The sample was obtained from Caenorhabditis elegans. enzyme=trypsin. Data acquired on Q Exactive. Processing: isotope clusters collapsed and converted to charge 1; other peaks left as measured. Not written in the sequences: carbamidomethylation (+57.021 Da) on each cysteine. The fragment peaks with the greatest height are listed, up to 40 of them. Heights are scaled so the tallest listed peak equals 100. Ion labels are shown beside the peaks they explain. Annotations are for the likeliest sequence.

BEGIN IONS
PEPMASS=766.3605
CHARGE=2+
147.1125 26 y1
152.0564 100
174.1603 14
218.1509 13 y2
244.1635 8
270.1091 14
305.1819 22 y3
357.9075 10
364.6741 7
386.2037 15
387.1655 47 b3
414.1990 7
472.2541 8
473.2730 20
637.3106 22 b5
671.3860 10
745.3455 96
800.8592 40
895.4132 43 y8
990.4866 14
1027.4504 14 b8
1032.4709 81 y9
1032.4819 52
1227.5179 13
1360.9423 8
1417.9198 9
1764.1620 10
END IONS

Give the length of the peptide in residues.
Peptide length = 13 residues.

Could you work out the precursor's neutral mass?
1530.706 Da, from (m/z − 1.00728) × 2.

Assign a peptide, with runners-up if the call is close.
[Gln->pyro-Glu]-QQFIHNFEAESAK (near certain, 99%)

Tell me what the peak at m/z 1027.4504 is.
The identity of the m/z 1027.4504 peak is b8: the first 8 residues (QQFIHNFE), charge 1+.

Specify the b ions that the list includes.
b3, b5 and b8.

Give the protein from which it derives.
TFIIS central domain-containing protein (CELE_F59E12.9, O01900), residues 527 to 539.

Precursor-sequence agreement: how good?
Theoretical m/z = 766.3624, thus error = -2.5 ppm.